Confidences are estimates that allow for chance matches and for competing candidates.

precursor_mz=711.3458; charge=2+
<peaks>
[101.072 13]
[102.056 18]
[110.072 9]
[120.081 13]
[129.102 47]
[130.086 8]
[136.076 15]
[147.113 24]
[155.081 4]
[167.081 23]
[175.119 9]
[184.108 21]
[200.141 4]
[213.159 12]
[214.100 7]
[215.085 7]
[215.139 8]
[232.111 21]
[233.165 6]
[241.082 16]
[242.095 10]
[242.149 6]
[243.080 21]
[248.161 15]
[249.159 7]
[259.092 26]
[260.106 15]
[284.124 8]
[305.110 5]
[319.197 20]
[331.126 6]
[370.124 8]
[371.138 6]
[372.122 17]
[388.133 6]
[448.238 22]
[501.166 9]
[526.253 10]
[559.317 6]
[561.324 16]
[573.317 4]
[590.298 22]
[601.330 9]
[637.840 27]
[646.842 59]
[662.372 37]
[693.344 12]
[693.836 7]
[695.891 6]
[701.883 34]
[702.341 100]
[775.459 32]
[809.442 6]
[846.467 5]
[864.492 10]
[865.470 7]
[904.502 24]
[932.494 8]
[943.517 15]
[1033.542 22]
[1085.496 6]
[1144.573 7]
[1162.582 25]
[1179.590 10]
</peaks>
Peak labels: [(147.113, "y1"), (248.161, "y2"), (319.197, "y3"), (448.238, "y4"), (561.324, "y5"), (662.372, "y6"), (775.459, "y7"), (904.502, "y8"), (1033.542, "y9"), (1162.582, "y10"), (260.106, "b2"), (129.102, "y1-H2O"), (130.086, "y1-NH3"), (1144.573, "y10-H2O"), (242.095, "b2-H2O"), (243.080, "b2-NH3"), (371.138, "b3-H2O"), (372.122, "b3-NH3"), (501.166, "b4-NH3"), (101.072, "a1"), (232.111, "a2"), (702.341, "precursor-H2O++"), (215.139, "int. LT"), (241.082, "int. EE-H2O"), (259.092, "int. EE"), (370.124, "int. EEE-H2O"), (388.133, "int. EEE"), (102.056, "immonium E")]
Candidate: QMEEELTIEATK [99%]
Elemental formula: C59H100N14O24S; Precursor mass error: +1.0 ppm; Bond coverage: 10 of 11; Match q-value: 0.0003; Protein match: mannose-1-phosphate guanylyltransferase (PSYICH_LOCUS4686, A0A9P0CJG0); Location: 63-74; Taxon: Psylliodes chrysocephalus; Observed mass: 1420.677 Da; Residues the ladder does not order: Q1-M2

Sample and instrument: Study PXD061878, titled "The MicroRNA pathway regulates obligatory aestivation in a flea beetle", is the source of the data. Taxonomy: Psylliodes chrysocephalus. Recorded for this sample: material: whole body, adult females (pool of 4). The peptides result from digestion with trypsin. The instrument was Q Exactive, and the fragmentation method was HCD.